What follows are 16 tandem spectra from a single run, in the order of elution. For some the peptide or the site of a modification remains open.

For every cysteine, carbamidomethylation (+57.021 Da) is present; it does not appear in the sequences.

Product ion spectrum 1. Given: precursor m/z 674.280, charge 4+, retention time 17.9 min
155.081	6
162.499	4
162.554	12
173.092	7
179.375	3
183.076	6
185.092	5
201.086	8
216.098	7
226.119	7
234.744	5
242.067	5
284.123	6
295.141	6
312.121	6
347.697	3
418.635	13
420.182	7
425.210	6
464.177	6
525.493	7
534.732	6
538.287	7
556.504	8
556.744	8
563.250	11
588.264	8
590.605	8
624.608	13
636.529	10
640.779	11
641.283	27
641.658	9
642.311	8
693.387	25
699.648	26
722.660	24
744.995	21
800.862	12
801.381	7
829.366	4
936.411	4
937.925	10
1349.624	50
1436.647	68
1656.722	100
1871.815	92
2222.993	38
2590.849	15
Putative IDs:
#1 EAETS[Phospho]PQSQGYSGMHSEDHQRPR, 0.75
#2 EAET[Phospho]SPQSQGYSGMHSEDHQRPR, 0.10
Positional isomers that this scan does not fully resolve.
Peaks accounted for for the leading candidate: 173.09 = a2, 183.08 = b2-H2O, 201.09 = b2, 216.10 = int(QS), 226.12 = int(PQ), 312.12 = b3-H2O, 624.61 = y16(3+), 693.39 = y5, 699.65 = y18(3+), 936.41 = y16(2+), 1349.62 = y11, 1436.65 = y12, 1656.72 = y14, 1871.82 = y16

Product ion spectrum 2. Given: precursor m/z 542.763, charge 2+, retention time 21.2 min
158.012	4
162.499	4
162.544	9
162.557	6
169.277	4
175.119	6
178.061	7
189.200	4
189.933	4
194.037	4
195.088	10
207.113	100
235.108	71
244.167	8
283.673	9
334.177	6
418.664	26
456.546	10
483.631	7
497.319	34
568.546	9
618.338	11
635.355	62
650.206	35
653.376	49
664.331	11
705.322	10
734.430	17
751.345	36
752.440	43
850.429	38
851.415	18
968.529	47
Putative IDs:
#1 SFVSS[Phospho]PRPK, 0.95
Modifications: phosphorylation on S5 | Molecular formula: C45H74N13O16P
Peaks accounted for: 207.11 = a2, 235.11 = b2, 244.17 = y2, 283.67 = y5-H3PO4(2+), 334.18 = b3, 497.32 = y4, 653.38 = y6-H3PO4, 751.35 = y6, 752.44 = y7-H3PO4, 850.43 = y7

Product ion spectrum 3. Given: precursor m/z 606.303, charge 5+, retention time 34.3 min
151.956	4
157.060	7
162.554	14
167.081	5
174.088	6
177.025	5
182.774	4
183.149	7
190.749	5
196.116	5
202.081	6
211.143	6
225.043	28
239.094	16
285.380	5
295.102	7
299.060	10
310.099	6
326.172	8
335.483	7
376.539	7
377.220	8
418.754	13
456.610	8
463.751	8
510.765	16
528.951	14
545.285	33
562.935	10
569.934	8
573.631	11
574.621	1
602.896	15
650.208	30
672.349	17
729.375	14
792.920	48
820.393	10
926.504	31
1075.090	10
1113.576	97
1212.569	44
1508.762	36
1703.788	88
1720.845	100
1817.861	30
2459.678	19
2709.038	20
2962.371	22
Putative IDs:
#1 NSSYVHGGLDNNGKPVEAVYGQSEIHKK, 0.60
Peaks accounted for: 174.09 = a2, 202.08 = b2, 326.17 = int(PVE), 463.75 = y8(2+), 528.95 = y14(3+), 545.29 = y9(2+), 602.90 = prec-NH3(5+), 792.92 = y14(2+), 820.39 = b16(2+), 926.50 = y8, 1113.58 = y20(2+)

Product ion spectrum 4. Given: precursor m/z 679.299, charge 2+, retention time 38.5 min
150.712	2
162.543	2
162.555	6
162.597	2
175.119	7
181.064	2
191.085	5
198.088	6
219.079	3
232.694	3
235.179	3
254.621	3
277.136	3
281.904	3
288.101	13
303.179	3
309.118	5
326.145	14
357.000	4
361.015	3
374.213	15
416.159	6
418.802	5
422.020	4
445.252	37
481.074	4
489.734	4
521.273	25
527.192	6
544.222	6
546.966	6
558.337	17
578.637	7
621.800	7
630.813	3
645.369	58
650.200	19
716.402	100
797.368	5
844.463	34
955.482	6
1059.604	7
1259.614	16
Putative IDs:
#1 SMS[Phospho]QQASIAAQR, 0.99
Modifications: phosphorylation on S3 | Molecular formula: C50H89N18O22PS
Peaks accounted for: 175.12 = y1, 191.09 = a2, 219.08 = b2, 288.10 = b3-H3PO4, 303.18 = y2, 374.21 = y3, 416.16 = b4-H3PO4, 445.25 = y4, 521.27 = y10-H3PO4(2+), 544.22 = b5-H3PO4, 558.34 = y5, 645.37 = y6, 716.40 = y7, 844.46 = y8, 955.48 = y9-NH3

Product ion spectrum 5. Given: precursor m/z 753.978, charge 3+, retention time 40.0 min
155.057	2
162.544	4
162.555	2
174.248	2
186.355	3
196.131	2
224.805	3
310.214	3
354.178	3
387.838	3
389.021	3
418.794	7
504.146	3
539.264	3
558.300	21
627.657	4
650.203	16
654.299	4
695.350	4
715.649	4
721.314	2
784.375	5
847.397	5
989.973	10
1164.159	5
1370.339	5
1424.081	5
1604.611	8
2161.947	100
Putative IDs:
#1 DSGS[Phospho]EHGGFATGPGPMHPGAASR, 0.30
#2 DS[Phospho]GSEHGGFATGPGPMHPGAASR, 0.30
Positional isomers that this scan does not fully resolve.
Peaks accounted for for the leading candidate: 539.26 = y11(2+), 558.30 = y6, 695.35 = y7, 721.31 = prec-H3PO4(3+), 784.38 = y17(2+)

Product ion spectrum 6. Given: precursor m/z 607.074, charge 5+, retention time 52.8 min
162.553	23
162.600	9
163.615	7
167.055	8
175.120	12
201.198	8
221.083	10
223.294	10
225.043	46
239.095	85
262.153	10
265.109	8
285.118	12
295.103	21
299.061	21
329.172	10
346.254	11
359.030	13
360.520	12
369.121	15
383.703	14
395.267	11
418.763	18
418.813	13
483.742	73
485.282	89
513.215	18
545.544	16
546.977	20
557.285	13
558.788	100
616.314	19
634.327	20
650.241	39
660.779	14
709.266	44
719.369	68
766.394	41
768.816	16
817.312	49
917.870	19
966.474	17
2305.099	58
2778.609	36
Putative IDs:
#1 YRPS[Phospho]SEHHNDNFSLSTIAEGSHPNVR, 0.30
#2 Y[Phospho]RPSSEHHNDNFSLSTIAEGSHPNVR, 0.30
#3 YRPSS[Phospho]EHHNDNFSLSTIAEGSHPNVR, 0.25
Positional isomers that this scan does not fully resolve.
Peaks accounted for for the leading candidate: 175.12 = y1, 360.52 = y10(3+), 383.70 = y7(2+), 483.74 = y9(2+), 485.28 = y4, 634.33 = y12(2+), 709.27 = b11(2+), 766.39 = y7, 817.31 = b13-H2O(2+), 917.87 = b15-NH3(2+), 966.47 = y9

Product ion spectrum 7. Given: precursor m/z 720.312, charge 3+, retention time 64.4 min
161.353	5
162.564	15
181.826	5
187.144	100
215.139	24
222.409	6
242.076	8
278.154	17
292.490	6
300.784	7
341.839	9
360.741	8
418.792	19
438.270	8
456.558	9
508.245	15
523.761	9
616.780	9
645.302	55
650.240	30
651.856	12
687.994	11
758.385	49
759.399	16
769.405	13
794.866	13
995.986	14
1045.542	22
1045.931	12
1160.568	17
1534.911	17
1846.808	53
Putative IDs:
#1 TLS[Phospho]GDTDTQDTSVIHTEMK, 0.55
#2 TLSGDT[Phospho]DTQDTSVIHTEMK, 0.25
#3 TLSGDTDT[Phospho]QDTSVIHTEMK, 0.10
Positional isomers that this scan does not fully resolve.
Peaks accounted for for the leading candidate: 187.14 = a2, 215.14 = b2, 278.15 = y2, 508.25 = y4, 645.30 = y5, 758.39 = y6, 794.87 = y14-NH3(2+), 1045.54 = y9, 1160.57 = y10, 1846.81 = y17-H3PO4

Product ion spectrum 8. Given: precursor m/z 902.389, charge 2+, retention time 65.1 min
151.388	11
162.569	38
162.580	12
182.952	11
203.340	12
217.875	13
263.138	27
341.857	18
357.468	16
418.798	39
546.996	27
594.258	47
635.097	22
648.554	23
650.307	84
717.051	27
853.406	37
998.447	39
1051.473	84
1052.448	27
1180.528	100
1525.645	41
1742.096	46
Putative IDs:
#1 ITES[Phospho]IESQEICGTEK, 0.30
#2 IT[Phospho]ESIESQEICGTEK, 0.25
Positional isomers that this scan does not fully resolve.
Peaks accounted for for the leading candidate: 594.26 = y5, 853.41 = prec-H3PO4(2+), 1051.47 = y9, 1180.53 = y10

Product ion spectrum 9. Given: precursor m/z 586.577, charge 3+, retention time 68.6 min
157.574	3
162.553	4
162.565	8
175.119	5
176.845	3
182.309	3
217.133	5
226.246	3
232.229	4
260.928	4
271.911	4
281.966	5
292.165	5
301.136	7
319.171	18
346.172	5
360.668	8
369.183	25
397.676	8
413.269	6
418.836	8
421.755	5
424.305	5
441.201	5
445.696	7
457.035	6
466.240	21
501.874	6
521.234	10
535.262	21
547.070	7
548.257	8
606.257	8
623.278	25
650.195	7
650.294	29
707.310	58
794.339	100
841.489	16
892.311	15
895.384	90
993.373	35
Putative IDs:
#1 YKDNPFTSGDS[Phospho]FGSR, 0.99
Modifications: phosphorylation on S11 | Molecular formula: C73H105N20O29P
Peaks accounted for: 175.12 = y1, 292.17 = b2, 301.14 = b5-NH3(2+), 319.17 = y3, 397.68 = y8-H3PO4(2+), 466.24 = y4, 521.23 = b4, 535.26 = y5-H3PO4, 650.29 = y6-H3PO4, 707.31 = y7-H3PO4, 794.34 = y8-H3PO4, 892.31 = y8, 895.38 = y9-H3PO4, 993.37 = y9

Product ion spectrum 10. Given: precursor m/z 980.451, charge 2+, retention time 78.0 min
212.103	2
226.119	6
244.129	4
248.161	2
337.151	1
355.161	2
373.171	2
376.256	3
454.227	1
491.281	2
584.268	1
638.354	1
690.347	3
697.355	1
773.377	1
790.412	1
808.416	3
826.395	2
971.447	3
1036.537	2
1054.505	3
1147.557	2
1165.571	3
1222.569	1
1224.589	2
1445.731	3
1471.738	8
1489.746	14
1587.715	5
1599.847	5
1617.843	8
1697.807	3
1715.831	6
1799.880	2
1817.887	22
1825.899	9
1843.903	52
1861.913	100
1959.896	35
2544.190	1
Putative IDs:
#1 [Acetyl]-SDKPNLEEVTS[Phospho]FDKTK, 0.75
#2 [Acetyl]-SDKPNLEEVT[Phospho]SFDKTK, 0.25
Positional isomers that this scan does not fully resolve.
Peaks accounted for for the leading candidate: 248.16 = y2, 355.16 = b3-H2O, 373.17 = b3, 376.26 = y3, 454.23 = int(PNLE), 491.28 = y4, 584.27 = b5, 638.35 = y5, 697.36 = b6, 808.42 = y7-H3PO4, 826.40 = b7, 971.45 = prec-H2O(2+), 1036.54 = y9-H3PO4, 1054.51 = b9, 1165.57 = y10-H3PO4, 1224.59 = b11-H3PO4, 1489.75 = y13-H3PO4, 1587.72 = y13, 1617.84 = y14-H3PO4, 1697.81 = y14-H2O, 1715.83 = y14, 1959.90 = prec

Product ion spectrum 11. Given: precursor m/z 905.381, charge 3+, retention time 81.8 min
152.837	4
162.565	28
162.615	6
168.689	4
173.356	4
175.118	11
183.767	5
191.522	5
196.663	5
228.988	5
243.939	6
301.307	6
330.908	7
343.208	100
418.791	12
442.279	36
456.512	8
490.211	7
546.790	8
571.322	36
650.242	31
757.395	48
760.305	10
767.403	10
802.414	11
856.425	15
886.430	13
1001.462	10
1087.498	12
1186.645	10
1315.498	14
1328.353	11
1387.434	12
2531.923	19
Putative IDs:
#1 KIVDSCVQT[Phospho]DDEDQDEWEVPAR, 0.80
#2 KIVDS[Phospho]CVQTDDEDQDEWEVPAR, 0.10
Positional isomers that this scan does not fully resolve.
Peaks accounted for for the leading candidate: 162.62 = b3-NH3(2+), 175.12 = y1, 343.21 = y3, 442.28 = y4, 571.32 = y5, 757.40 = y6, 802.41 = b7, 886.43 = y7, 1001.46 = y8

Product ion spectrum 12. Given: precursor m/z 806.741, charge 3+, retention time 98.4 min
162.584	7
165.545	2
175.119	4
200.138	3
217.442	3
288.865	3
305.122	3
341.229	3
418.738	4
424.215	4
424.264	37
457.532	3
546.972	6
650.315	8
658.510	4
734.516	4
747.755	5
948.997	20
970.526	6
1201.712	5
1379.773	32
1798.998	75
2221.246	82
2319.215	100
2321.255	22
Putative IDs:
#1 RAIT[Phospho]PPVGS[Phospho]PVGRPLYLPPDR, 0.90
Modifications: phosphorylation on T4 and phosphorylation on S9 | Molecular formula: C103H170N30O33P2
Peaks accounted for: 175.12 = y1, 341.23 = b3, 424.26 = b4-H3PO4, 949.00 = y17(2+), 970.53 = y8, 1379.77 = y12, 1799.00 = y17-H3PO4

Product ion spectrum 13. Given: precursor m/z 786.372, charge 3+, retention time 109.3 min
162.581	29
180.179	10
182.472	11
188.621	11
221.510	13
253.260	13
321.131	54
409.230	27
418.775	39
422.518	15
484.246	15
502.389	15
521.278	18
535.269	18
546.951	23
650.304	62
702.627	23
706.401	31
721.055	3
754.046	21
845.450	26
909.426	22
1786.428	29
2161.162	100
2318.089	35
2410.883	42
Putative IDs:
#1 [Gln->pyro-Glu]-QPPKSPQVLYS[Phospho]PVS[Phospho]PLSPHR, 0.65
#2 [Gln->pyro-Glu]-QPPKSPQVLY[Phospho]SPVS[Phospho]PLSPHR, 0.20
Positional isomers that this scan does not fully resolve.
Peaks accounted for for the leading candidate: 409.23 = y3, 521.28 = b5, 535.27 = y9(2+), 706.40 = y6, 845.45 = b8

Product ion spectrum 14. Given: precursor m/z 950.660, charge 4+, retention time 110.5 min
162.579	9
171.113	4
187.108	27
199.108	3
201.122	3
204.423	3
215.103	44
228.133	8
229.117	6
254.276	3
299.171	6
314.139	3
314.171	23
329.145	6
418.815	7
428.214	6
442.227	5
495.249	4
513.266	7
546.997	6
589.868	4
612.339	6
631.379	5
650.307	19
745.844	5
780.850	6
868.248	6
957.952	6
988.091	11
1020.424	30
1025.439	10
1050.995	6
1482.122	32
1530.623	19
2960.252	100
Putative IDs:
#1 DVVAGAVEPTDEECEWQS[Phospho]DREEEDLAEDLQKK, 0.90
Modifications: phosphorylation on S18 | Molecular formula: C154H240N41O67PS
Peaks accounted for: 187.11 = a2, 215.10 = b2, 228.13 = int(VAG), 299.17 = int(VAGA), 314.17 = b3, 442.23 = b5, 513.27 = b6, 612.34 = b7, 631.38 = y5, 957.95 = y16-H3PO4(2+), 1020.42 = y24(3+), 1051.00 = y17-H3PO4(2+)

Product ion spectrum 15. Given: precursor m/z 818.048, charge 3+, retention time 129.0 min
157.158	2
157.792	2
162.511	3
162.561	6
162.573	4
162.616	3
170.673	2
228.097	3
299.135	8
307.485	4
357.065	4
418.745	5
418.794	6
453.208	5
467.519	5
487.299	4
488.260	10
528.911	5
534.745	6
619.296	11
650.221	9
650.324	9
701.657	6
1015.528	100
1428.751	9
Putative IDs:
#1 S[Phospho]ASAEAANEIHYIPSVLMGGQAR, 0.45
#2 SAS[Phospho]AEAANEIHYIPSVLMGGQAR, 0.40
Positional isomers that this scan does not fully resolve.
Peaks accounted for for the leading candidate: 228.10 = b3-H3PO4, 299.14 = b4-H3PO4, 488.26 = y5, 619.30 = y6, 650.22 = b7-H2O, 1015.53 = y10, 1428.75 = y13

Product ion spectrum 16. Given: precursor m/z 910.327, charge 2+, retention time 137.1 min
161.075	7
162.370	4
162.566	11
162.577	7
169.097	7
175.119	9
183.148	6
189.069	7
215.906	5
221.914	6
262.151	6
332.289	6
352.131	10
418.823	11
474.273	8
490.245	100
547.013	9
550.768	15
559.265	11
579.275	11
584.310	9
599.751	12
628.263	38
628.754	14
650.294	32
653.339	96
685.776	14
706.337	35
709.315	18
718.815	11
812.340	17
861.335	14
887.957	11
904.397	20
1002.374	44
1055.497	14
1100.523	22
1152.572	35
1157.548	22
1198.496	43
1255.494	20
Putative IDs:
#1 GMYDGPVS[Phospho]EFS[Phospho]PMSR, 0.99
Modifications: phosphorylation on S8 and phosphorylation on S11 | Molecular formula: C71H108N18O30P2S2
Peaks accounted for: 161.08 = a2, 175.12 = y1, 189.07 = b2, 262.15 = y2, 352.13 = b3, 490.25 = y4, 559.27 = y5-H3PO4, 599.75 = y10-H3PO4(2+), 628.26 = y11-H3PO4(2+), 685.78 = y12-H3PO4(2+), 706.34 = y6-H3PO4, 861.34 = prec-H3PO4(2+), 1002.37 = y8-H3PO4, 1198.50 = y10-H3PO4

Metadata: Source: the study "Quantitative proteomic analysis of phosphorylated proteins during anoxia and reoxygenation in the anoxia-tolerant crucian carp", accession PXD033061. Species sampled: Carassius carassius. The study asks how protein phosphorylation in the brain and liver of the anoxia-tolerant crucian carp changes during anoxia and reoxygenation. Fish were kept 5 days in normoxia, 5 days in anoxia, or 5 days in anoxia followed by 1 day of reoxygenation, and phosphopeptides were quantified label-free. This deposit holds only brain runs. Cleavage enzyme: trypsin. Mass spectrometer used: Q Exactive.